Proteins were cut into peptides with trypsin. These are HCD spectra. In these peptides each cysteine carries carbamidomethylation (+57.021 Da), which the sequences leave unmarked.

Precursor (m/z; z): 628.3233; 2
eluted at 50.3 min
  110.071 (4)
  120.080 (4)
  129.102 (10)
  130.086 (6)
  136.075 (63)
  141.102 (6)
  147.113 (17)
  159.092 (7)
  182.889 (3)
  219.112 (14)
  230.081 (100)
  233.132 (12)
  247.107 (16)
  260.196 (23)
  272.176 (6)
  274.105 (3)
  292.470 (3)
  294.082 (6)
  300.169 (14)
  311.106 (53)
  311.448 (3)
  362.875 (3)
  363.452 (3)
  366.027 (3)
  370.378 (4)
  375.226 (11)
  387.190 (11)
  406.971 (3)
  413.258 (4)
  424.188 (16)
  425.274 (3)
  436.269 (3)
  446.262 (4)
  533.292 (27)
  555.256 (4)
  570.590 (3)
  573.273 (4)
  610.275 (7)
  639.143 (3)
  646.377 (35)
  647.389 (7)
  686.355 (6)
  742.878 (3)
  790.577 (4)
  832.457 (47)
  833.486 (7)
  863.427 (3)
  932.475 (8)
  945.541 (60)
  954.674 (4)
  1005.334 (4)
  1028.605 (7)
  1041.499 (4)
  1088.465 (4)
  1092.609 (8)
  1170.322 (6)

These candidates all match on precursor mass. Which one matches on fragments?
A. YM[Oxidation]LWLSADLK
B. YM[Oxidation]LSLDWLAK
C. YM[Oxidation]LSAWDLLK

(A)

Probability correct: 99%
Fragment matches: immonium Y 136.08, y(8) 945.54, b(2) 311.11, y(7) 832.46, y(6) 646.38, y(5) 533.29, y(2) 260.20, y(1) 147.11, b(2)-CH4SO 247.11, b(3) 424.19, int LW 300.17, y(3) 375.23, int LSAD 387.19, y(1)-H2O 129.10, immonium W 159.09, b(4) 610.28, int LW-CO 272.18, y(1)-NH3 130.09, int LWL 413.26, y(4) 446.26, int SAD 274.11